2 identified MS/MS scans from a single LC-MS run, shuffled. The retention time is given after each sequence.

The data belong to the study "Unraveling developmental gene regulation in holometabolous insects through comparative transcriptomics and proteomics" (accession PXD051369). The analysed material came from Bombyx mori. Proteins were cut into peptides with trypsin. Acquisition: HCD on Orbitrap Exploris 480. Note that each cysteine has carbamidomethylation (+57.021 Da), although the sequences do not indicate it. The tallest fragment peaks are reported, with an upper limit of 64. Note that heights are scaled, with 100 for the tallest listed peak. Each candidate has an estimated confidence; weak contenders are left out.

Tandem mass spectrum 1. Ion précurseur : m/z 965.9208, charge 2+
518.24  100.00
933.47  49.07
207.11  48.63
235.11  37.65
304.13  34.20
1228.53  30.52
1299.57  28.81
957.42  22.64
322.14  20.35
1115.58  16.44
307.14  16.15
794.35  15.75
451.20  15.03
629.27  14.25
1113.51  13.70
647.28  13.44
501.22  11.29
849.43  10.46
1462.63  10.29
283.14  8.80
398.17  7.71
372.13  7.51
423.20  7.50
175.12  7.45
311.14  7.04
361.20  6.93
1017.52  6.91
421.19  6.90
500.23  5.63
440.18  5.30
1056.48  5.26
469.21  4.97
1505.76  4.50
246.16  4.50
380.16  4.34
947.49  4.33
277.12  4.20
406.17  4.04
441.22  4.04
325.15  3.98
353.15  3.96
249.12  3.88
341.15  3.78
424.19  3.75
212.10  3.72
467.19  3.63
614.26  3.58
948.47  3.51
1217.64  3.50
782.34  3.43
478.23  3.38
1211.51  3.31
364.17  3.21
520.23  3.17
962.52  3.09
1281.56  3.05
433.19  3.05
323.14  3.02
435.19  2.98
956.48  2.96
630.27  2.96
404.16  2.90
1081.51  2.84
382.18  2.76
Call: SFSFYAN[Deamidated]GVYFEPNCK
Posterior probability: 0.99
Alternatives: none
Fragment assignments: 307.14 [y2] | 421.19 [y3] | 518.24 [y4] | 647.28 [y5] | 794.35 [y6] | 957.42 [y7] | 1056.48 [y8] | 1113.51 [y9] | 1228.53 [y10] | 1299.57 [y11] | 1462.63 [y12] | 235.11 [b2] | 322.14 [b3] | 469.21 [b4] | 404.16 [y3-NH3] | 501.22 [y4-NH3] | 629.27 [y5-H2O] | 1211.51 [y10-NH3] | 1281.56 [y11-H2O] | 304.13 [b3-H2O] | 451.20 [b4-H2O] | 614.26 [b5-H2O] | 207.11 [a2] | 212.10 [int. PN] | 249.12 [int. FE-CO] | 277.12 [int. FE] | 283.14 [int. FY-CO] | 311.14 [int. FY] | 341.15 [int. EPN] | 364.17 [int. FSF-H2O] | 372.13 [int. PNC] | 380.16 [int. SFY-H2O] | 382.18 [int. FSF] | 398.17 [int. SFY] | 435.19 [int. N[Deamidated]GVY] | 440.18 [int. YFE]
RT: 99.6 min

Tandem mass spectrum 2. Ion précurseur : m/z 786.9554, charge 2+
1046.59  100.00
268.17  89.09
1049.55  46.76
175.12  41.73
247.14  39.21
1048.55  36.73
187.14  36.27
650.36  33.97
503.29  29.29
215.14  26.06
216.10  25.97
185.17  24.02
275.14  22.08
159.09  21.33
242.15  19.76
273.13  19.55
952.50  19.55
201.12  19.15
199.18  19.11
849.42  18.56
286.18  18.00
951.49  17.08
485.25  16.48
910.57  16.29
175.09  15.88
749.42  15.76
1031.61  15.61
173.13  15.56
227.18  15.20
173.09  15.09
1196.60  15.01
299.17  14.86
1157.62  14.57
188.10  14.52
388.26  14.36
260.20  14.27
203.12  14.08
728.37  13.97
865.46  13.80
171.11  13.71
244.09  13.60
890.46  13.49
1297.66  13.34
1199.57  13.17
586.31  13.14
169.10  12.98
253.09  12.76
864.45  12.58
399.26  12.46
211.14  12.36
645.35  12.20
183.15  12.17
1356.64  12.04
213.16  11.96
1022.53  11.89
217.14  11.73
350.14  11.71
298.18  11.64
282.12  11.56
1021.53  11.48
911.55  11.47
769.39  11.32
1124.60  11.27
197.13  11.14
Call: ATILQPSLVFN[Deamidated]QIK
Posterior probability: 0.98
Alternatives: none
Fragment assignments: 260.20 [y2] | 388.26 [y3] | 503.29 [y4] | 650.36 [y5] | 749.42 [y6] | 1046.59 [y9] | 173.09 [b2] | 286.18 [b3] | 399.26 [b4] | 1157.62 [y10-NH3] | 268.17 [b3-H2O] | 298.18 [int. PSL]
RT: 105.1 min